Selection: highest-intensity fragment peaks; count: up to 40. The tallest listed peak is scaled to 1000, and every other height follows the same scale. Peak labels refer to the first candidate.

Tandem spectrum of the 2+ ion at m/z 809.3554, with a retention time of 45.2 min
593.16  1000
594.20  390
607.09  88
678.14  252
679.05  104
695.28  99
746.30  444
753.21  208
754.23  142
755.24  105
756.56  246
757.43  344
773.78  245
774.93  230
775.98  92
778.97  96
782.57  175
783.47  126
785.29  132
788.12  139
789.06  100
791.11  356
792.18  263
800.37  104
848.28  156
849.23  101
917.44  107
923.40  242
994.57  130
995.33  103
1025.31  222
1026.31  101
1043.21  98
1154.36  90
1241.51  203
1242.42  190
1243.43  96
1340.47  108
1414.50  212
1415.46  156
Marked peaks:
593.16 y5
753.21 y6
923.40 y8
1154.36 y10
1241.51 y11
1340.47 y12
695.28 b6
1025.31 b9
1414.50 b12
800.37 p-H2O++
594.20 y5 iso1
1026.31 b9 iso1
1242.42 y11 iso1
1415.46 b12 iso1
Best candidate: [+57.0215]-GYVSC[+57.0215]ALGC[+57.0215]PYEGK, more likely than not, 65%
Observed mass: 1616.696 Da

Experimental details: Recorded for this sample: material: liver. The proteins had been digested by trypsin. Fragmented by CID. Fragment m/z values are accurate only to about 0.5.